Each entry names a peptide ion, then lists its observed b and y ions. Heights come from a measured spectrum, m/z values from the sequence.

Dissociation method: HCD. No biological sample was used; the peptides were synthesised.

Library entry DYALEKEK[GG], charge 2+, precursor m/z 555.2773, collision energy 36
279.098;100 <b2>, 518.293;51 <y3>, 831.457;46 <y6>, 760.420;43 <y5>, 647.336;41 <y4>, 350.135;37 <b3>, 261.156;24 <y1>, 390.198;17 <y2>, 849.399;3 <b7>, 380.714;1 <y5++>

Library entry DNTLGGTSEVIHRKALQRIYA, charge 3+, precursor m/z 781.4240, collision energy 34
950.032;100 <y17++>, 230.077;39 <b2>, 1006.574;28 <y18++>, 331.125;26 <b3>, 921.521;21 <y16++>, 842.486;10 <y14++>, 1057.097;9 <y19++>, 734.449;7 <y12++>, 893.010;7 <y15++>, 628.373;4 <y10++>,
684.915;4 <y11++>, 559.843;3 <y9++>, 798.970;3 <y13++>, 834.483;3 <y7>, 962.578;3 <y8>, 763.446;1 <y6>

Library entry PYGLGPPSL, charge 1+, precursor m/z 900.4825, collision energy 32
413.239;100 <y4>, 318.145;21 <b3>, 470.261;21 <y5>, 316.187;17 <y3>, 585.303;8 <b6>, 261.123;4 <b2>, 431.229;4 <b4>, 488.250;4 <b5>, 583.345;3 <y6>, 640.366;3 <y7>,
769.388;3 <b8>, 219.134;2 <y2>, 803.430;2 <y8>

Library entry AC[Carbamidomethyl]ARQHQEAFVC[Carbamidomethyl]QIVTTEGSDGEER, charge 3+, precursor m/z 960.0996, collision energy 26
1080.444;100 <y10>, 1179.512;89 <y11>, 850.393;65 <b14++>, 793.851;59 <b13++>, 600.272;56 <b10++>, 899.927;44 <b15++>, 979.396;41 <y9>, 526.738;35 <b9++>, 749.306;33 <y7>, 649.807;31 <b11++>,
1298.606;27 <b11>, 878.349;24 <y8>, 490.226;22 <y4>, 1292.596;19 <y12>, 852.389;18 <b7>, 981.432;16 <b8>, 491.220;15 <b8++>, 1580.686;14 <y14>, 175.119;13 <y1>, 1052.469;13 <b9>,
729.822;12 <b12++>, 1679.754;12 <y15>, 724.331;11 <b6>, 304.162;10 <y2>, 587.272;9 <b5>